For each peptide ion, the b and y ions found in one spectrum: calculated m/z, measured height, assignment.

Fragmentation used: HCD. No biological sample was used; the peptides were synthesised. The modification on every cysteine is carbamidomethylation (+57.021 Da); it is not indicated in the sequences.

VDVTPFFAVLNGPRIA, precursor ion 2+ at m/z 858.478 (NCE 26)
215.103;15% [b2]
314.171;35% [b3]
415.219;65% [b4]
456.293;12% [y4]
513.314;50% [y5]
627.357;28% [y6]
651.372;76% [y12 2+]
659.340;8% [b6]
701.896;25% [y13 2+]
740.441;22% [y7]
757.412;6% [b14 2+]
806.408;15% [b7]
839.510;16% [y8]
877.445;13% [b8]
910.547;22% [y9]
976.514;10% [b9]
1057.615;20% [y10]
1089.598;9% [b10]
1203.641;5% [b11]
1301.736;100% [y12]
1402.784;10% [y13]

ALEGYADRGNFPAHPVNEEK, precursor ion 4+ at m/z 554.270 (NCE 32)
147.113;16% [y1]
185.128;44% [b2]
276.155;19% [y2]
314.171;4% [b3]
358.185;8% [y6 2+]
426.714;17% [y7 2+]
498.920;4% [y13 3+]
510.759;14% [y9 2+]
519.241;8% [y4]
537.262;4% [y14 3+]
560.941;13% [y15 3+]
584.293;1% [y10 2+]
615.296;6% [y16 3+]
618.309;5% [y5]
634.303;50% [y17 3+]
677.317;90% [y18 3+]
715.012;6% [y19 3+]
715.362;100% [y6]
747.876;4% [y13 2+]
805.390;3% [y14 2+]
840.908;5% [y15 2+]
852.421;8% [y7]
922.440;1% [y16 2+]
923.458;7% [y8]
950.950;3% [y17 2+]
1020.511;6% [y9]

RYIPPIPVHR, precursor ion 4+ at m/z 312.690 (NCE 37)
175.119;69% [y1]
254.653;11% [y4 2+]
312.178;43% [y2]
320.172;65% [b2]
411.246;16% [y3]
433.256;28% [b3]
508.299;100% [y4]
621.383;6% [y5]
718.436;18% [y6]

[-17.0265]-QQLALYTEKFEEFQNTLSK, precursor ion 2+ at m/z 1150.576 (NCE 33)
147.113;6% [y1]
234.145;18% [y2]
240.098;10% [b2]
347.229;9% [y3]
353.182;80% [b3]
424.219;100% [b4]
448.277;6% [y4]
537.303;31% [b5]
562.320;8% [y5]
685.851;2% [y11 2+]
690.378;5% [y6]
700.366;6% [b6]
800.896;1% [y13 2+]
801.414;4% [b7]
837.446;7% [y7]
882.428;3% [y14 2+]
930.457;1% [b8]
938.970;1% [y15 2+]
966.489;5% [y8]
974.489;2% [y16 2+]
1095.532;6% [y9]
1205.620;3% [b10]
1242.600;9% [y10]
1334.663;2% [b11]
1370.695;6% [y11]
1463.705;2% [b12]
1499.738;3% [y12]
1600.785;7% [y13]
1763.849;4% [y14]

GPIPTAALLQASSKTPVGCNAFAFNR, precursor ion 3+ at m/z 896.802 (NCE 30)
155.081;100% [b2]
175.119;5% [y1]
268.166;20% [b3]
289.162;5% [y2]
365.218;1% [b4]
466.266;1% [b5]
507.267;11% [y4]
537.303;4% [b6]
626.798;16% [y11 2+]
654.336;15% [y5]
677.322;4% [y12 2+]
721.424;4% [b8]
725.373;9% [y6]
741.370;5% [y13 2+]
784.886;5% [y14 2+]
828.402;9% [y15 2+]
839.416;8% [y7]
863.920;17% [y16 2+]
927.949;16% [y17 2+]
984.491;24% [y18 2+]
999.447;7% [y8]
1041.033;17% [y19 2+]
1056.468;29% [y9]
1076.552;13% [y20 2+]
1112.071;12% [y21 2+]
1155.536;4% [y10]
1162.594;9% [y22 2+]
1211.121;83% [y23 2+]
1252.589;65% [y11]
1267.663;4% [y24 2+]
1353.637;20% [y12]
1481.732;5% [y13]
1568.764;1% [y14]
1655.796;5% [y15]
1726.833;3% [y16]

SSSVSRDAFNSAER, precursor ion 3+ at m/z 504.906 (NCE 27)
175.071;15% [b2]
175.119;2% [y1]
304.162;2% [y2]
375.199;5% [y3]
462.231;12% [y4]
533.257;2% [y9 2+]
576.274;18% [y5]
576.773;30% [y10 2+]
626.307;21% [y11 2+]
669.823;100% [y12 2+]
713.339;13% [y13 2+]
719.332;2% [b7]
723.342;3% [y6]
790.369;8% [b8]
794.379;1% [y7]
937.437;3% [b9]

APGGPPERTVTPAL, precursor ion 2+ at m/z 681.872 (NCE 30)
132.102;4% [y1]
169.097;33% [b2]
226.119;7% [b3]
283.140;14% [b4]
300.192;91% [y3]
380.193;5% [b5]
401.239;21% [y4]
481.756;7% [b10 2+]
532.280;22% [b11 2+]
540.806;32% [y10 2+]
580.807;30% [b12 2+]
616.325;34% [b13 2+]
646.354;26% [y13 2+]
863.437;15% [b9]
962.505;24% [b10]
983.552;12% [y9]
1063.553;100% [b11]
1080.605;20% [y10]
1137.626;7% [y11]
1194.648;20% [y12]

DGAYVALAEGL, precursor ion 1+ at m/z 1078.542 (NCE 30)
132.102;9% [y1]
189.123;9% [y2]
244.093;83% [b3]
318.166;9% [y3]
389.203;14% [y4]
407.156;92% [b4]
506.225;66% [b5]
577.262;100% [b6]
690.346;41% [b7]
761.383;13% [b8]

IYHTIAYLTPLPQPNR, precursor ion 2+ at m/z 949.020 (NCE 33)
175.119;11% [y1]
277.155;2% [b2]
386.215;20% [y3]
414.214;67% [b3]
515.261;49% [b4]
611.326;36% [y5]
628.345;15% [b5]
699.382;35% [b6]
724.410;2% [y6]
810.946;14% [y14 2+]
821.463;74% [y7]
862.446;18% [b7]
892.478;5% [y15 2+]
922.510;55% [y8]
975.530;9% [b8]
1035.595;49% [y9]
1076.578;5% [b9]
1198.658;62% [y10]
1269.695;100% [y11]
1382.779;50% [y12]
1383.767;22% [b12]
1483.827;46% [y13]
1620.886;4% [y14]

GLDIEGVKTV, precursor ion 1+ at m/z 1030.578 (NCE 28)
286.140;29% [b3]
347.229;67% [y3]
399.224;21% [b4]
446.297;12% [y4]
503.319;43% [y5]
528.266;20% [b5]
585.288;43% [b6]
632.361;22% [y6]
684.356;74% [b7]
745.445;25% [y7]
812.451;15% [b8]
860.472;7% [y8]
913.499;100% [b9]

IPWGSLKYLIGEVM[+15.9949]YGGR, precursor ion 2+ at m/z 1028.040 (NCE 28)
782.456;60% [b7]
884.393;60% [y8]
922.972;40% [y16 2+]
945.519;40% [b8]
971.498;100% [y17 2+]
997.477;40% [y9]
1058.603;40% [b9]
1110.561;40% [y10]
1171.687;40% [b10]
1273.625;60% [y11]
1401.719;20% [y12]